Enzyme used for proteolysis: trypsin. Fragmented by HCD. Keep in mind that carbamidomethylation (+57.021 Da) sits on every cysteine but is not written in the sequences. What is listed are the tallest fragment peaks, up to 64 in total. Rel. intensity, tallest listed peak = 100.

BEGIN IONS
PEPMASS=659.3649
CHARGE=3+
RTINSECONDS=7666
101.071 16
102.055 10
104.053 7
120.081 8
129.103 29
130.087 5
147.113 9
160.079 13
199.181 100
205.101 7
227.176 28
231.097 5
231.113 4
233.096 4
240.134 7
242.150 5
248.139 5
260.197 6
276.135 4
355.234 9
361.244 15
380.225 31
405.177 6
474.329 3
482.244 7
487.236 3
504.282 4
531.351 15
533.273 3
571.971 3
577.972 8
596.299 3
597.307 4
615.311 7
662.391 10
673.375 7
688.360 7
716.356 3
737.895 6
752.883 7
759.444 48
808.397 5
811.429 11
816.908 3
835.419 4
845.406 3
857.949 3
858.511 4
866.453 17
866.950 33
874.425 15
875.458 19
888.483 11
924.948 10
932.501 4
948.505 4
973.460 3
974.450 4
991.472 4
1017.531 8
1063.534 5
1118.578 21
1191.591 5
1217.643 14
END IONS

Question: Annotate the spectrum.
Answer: y1 +K at 147.113, y2 +L at 260.197, y3 +T at 361.244, y4 +I at 474.329, y5 +G at 531.351, y6 +M at 662.391, y8 +EP at 888.483, y9 +E at 1017.531, y10 +T at 1118.578, y12²⁺ +KV at 673.375, y13²⁺ +E at 737.895, y14²⁺ +F at 811.429, y15²⁺ +Q at 875.458, b2 +LI at 227.176, b3 +Q at 355.234, b6 +FEK at 759.444, b6²⁺ at 380.225, b7 +V at 858.511, b10 +TEE at 1217.643, y1-H2O at 129.103, y1-NH3 at 130.087, y15-H2O²⁺ at 866.453, y15-NH3²⁺ at 866.950, a2 at 199.181, internal TE at 231.097, internal IQ at 242.150, internal QF-CO at 248.139, internal QF at 276.135, internal QFE at 405.177, internal FEKV at 504.282, internal QFEK at 533.273, imm Q at 101.071, imm E at 102.055, imm M at 104.053, imm F at 120.081

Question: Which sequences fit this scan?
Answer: LIQFEKVTEEPMGITLK
How sure: 0.99

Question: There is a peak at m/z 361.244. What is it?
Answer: The peak at m/z 361.244 is y3: the last 3 residues (TLK), charge 1+.